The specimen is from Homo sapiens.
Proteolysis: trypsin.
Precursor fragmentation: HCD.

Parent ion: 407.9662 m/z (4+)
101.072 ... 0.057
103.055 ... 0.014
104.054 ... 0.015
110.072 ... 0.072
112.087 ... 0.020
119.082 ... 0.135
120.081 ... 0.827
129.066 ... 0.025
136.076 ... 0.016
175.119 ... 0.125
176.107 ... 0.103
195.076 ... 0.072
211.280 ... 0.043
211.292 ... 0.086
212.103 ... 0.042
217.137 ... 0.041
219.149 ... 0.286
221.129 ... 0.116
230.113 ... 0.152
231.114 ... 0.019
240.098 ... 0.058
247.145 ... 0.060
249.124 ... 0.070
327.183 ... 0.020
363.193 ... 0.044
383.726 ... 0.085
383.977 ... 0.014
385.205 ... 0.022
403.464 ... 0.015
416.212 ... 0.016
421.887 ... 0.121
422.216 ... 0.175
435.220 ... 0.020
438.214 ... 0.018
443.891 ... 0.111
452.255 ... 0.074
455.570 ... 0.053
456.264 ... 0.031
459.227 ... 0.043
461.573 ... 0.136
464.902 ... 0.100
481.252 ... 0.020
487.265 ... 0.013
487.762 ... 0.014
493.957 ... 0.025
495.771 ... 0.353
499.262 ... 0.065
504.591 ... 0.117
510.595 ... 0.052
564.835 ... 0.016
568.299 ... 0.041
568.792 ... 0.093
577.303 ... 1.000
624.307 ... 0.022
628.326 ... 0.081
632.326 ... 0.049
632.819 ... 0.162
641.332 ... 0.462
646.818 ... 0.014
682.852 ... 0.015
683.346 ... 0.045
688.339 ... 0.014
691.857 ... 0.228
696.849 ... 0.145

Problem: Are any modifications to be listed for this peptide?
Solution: Modifications to report: none.

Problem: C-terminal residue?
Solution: Arginine, i.e. R.

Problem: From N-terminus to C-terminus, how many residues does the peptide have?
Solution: Its length is 13 residues.

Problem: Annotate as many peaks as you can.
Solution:
101.07,Imm-Q
110.07,Imm-H
112.09,Imm-R-NH3
120.08,Imm-F
136.08,Imm-Y
175.12,y1
212.10,internal-TQ-H2O
219.15,a2
221.13,internal-FT-CO
230.11,internal-TQ
231.11,internal-FT-H2O
247.15,b2
249.12,internal-FT
327.18,y5 2+
383.73,y6 2+
385.21,y9 3+
403.46,parent-H2O 4+
452.26,y7 2+
459.23,b4-NH3
461.57,y11 3+
495.77,y8 2+
510.60,y12 3+
568.30,y9-H2O 2+
568.79,y9-NH3 2+
577.30,y9 2+
632.33,y10-H2O 2+
632.82,y10-NH3 2+
641.33,y10 2+
682.85,y11-H2O 2+
683.35,y11-NH3 2+
691.86,y11 2+

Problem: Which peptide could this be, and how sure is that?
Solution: {"VFTQYSHLANHRR": "99%"}

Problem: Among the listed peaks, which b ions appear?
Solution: b2.